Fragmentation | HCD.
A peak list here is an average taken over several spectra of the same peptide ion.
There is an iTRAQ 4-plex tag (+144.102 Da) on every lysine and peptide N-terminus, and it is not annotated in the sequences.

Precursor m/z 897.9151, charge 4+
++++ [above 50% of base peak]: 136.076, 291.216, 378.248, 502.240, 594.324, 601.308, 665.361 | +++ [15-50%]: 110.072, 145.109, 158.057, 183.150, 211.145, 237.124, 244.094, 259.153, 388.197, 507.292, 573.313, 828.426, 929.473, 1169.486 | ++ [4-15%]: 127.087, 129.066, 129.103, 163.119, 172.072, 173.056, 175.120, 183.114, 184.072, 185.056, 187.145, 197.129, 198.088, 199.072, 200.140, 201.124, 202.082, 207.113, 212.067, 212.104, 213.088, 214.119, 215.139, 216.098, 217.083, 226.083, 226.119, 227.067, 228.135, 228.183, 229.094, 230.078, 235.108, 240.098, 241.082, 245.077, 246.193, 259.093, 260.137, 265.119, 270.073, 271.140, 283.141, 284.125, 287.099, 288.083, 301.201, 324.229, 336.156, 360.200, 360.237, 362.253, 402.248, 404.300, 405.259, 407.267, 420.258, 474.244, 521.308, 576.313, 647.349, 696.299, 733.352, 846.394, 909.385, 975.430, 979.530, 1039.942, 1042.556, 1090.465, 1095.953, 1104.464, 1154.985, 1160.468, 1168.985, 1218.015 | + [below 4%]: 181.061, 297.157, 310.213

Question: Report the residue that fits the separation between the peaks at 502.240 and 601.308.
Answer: Between the peaks lies a gap of 99.068, matching valine (V), for which the residue mass is 99.068.

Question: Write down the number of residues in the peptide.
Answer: A total of 28 residues.

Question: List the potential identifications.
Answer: NENVMNEDDNNNNRFNEEPLITYASESK
Probability: 0.99
Next best: none found

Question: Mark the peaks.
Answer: 136.076: Imm-Y, 145.109: cleaved tag, 183.150: int(PL-CO), 187.145: int(IT-CO), 197.129: int(IT-H2O), 199.072: int(SE-H2O), 202.082: int(DN-CO), 207.113: int(YA-CO), 211.145: int(PL), 214.119: int(NV), 215.139: int(IT), 216.098: int(EN-CO), 217.083: int(SE), 226.083: int(EN-H2O), 227.067: int(ED-H2O), 229.094: int(NN), 230.078: int(DN), 235.108: int(YA), 237.124: int(TY-CO), 241.082: int(EE-H2O), 244.094: int(EN), 245.077: int(ED), 259.093: int(EE), 259.153: b1, 265.119: int(TY), 291.216: y1, 324.229: int(PLI), 336.156: int(TYA), 360.200: a2, 360.237: y2-H2O, 378.248: y2, 388.197: b2, 474.244: a3, 502.240: b3, 507.292: y3, 573.313: a4, 576.313: y4-H2O, 594.324: y4, 601.308: b4, 647.349: y5-H2O, 665.361: y5, 828.426: y6, 846.394: b6, 909.385: b14++, 929.473: y7, 975.430: b7, 1039.942: b16++, 1042.556: y8, 1090.465: b8, 1095.953: b17-NH3++, 1104.464: b17++, 1160.468: b18-NH3++, 1168.985: b18++, 1169.486: b18++ iso1

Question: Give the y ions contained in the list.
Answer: y1, y2, y3, y4, y5, y6, y7 and y8.

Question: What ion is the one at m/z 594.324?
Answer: The signal at m/z 594.324 corresponds to y4, namely the last 4 residues (SESK), charge 1+.

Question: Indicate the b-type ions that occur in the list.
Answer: b1, b2, b3, b4, b6, b7, b8, b14, b16, b17 and b18.